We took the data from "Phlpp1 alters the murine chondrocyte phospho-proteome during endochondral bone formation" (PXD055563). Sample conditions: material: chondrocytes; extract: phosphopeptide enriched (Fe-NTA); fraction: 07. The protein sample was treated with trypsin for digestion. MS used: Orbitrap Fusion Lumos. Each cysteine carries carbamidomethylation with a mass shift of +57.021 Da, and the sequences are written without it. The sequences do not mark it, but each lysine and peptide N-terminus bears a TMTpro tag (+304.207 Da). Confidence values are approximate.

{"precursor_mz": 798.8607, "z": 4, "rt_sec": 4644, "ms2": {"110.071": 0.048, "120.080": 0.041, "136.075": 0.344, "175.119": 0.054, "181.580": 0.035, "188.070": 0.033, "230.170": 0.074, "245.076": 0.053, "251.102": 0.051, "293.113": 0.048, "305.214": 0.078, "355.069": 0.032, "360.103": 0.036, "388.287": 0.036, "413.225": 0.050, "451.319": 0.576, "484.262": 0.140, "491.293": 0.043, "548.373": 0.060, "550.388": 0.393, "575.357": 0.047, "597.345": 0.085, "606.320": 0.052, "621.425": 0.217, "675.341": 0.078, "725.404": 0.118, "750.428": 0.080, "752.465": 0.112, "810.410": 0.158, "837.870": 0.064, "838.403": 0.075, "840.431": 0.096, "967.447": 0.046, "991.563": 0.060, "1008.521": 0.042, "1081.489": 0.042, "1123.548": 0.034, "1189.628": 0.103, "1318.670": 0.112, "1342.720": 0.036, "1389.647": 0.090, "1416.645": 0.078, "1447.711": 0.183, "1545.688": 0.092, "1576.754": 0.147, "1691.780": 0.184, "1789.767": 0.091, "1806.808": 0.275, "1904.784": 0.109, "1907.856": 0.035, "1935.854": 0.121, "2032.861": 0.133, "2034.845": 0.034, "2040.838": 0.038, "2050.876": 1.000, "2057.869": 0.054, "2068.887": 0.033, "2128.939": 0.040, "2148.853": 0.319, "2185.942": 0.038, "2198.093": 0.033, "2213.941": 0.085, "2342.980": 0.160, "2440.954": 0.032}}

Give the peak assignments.
136.075 (imm Y); 245.076 (int ED); 293.113 (int YE); 305.214 (cleaved tag); 360.103 (int EDD); 451.319 (y1); 550.388 (y2); 575.357 (b2); 621.425 (y3); 752.465 (y4); 837.870 (b11++); 991.563 (b6); 1189.628 (b8-H3PO4); 1318.670 (b9-H3PO4); 1416.645 (b9); 1447.711 (b10-H3PO4); 1545.688 (b10); 1576.754 (b11-H3PO4); 1691.780 (b12-H3PO4); 1789.767 (b12); 1806.808 (b13-H3PO4); 1904.784 (b13); 1935.854 (b14-H3PO4); 2034.845 (y14); 2050.876 (b15-H3PO4); 2148.853 (b15); 2213.941 (b16-H3PO4); 2342.980 (b17-H3PO4); 2440.954 (b17)

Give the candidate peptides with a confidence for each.
NRPGYVS[+79.9663]EEEEDDEDYEMAVK (99%)

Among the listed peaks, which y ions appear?
y1, y2, y3, y4 and y14.

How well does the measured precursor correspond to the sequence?
Error in ppm: -0.1 (calculated m/z 798.8608).